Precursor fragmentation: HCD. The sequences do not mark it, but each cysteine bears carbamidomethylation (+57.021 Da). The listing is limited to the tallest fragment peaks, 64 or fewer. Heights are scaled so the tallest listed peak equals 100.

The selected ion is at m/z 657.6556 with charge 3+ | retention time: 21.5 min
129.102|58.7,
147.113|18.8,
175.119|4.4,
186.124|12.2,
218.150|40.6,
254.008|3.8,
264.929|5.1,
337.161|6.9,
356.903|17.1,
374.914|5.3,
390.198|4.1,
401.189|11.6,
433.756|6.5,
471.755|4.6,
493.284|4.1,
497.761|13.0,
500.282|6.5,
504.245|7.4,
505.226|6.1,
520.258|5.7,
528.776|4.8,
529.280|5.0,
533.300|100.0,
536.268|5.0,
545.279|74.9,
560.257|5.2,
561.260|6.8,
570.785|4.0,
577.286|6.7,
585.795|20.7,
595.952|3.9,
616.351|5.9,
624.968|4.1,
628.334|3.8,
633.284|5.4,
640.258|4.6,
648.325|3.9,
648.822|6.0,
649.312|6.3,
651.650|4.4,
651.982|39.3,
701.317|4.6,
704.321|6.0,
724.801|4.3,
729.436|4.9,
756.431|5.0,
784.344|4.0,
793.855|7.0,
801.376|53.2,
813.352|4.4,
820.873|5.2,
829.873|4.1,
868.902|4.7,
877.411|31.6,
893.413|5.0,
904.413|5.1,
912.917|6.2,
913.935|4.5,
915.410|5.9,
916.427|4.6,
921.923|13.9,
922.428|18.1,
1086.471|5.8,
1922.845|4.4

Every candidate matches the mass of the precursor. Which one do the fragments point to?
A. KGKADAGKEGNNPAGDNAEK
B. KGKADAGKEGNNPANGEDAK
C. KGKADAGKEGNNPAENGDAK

Choose C, KGKADAGKEGNNPAENGDAK. The b and y ions that match come to 18 for A, 20 for B and 22 for C.

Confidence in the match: 0.99
Ions assigned:
m/z 147.113: y1
m/z 218.150: y2
m/z 390.198: y4
m/z 504.245: y5
m/z 633.284: y6
m/z 704.321: y7
m/z 801.376: y8
m/z 401.189: y8^2
m/z 915.410: y9
m/z 1086.471: y11
m/z 793.855: y16^2
m/z 893.413: y18^2
m/z 595.952: y18^3
m/z 921.923: y19^2
m/z 186.124: b2
m/z 500.282: b5
m/z 628.334: b7
m/z 756.431: b8
m/z 471.755: b10^2
m/z 528.776: b11^2
m/z 585.795: b12^2
m/z 877.411: b18^2
m/z 912.917: b19^2
m/z 129.102: y1-18
m/z 784.344: y8-17
m/z 820.873: y17-17^2
m/z 520.258: b11-17^2
m/z 577.286: b12-17^2
m/z 868.902: b18-17^2
m/z 904.413: b19-17^2
m/z 651.650: p-18^3
m/z 651.982: p-17^3
m/z 529.280: b11^2 13C
m/z 922.428: y19^2 13C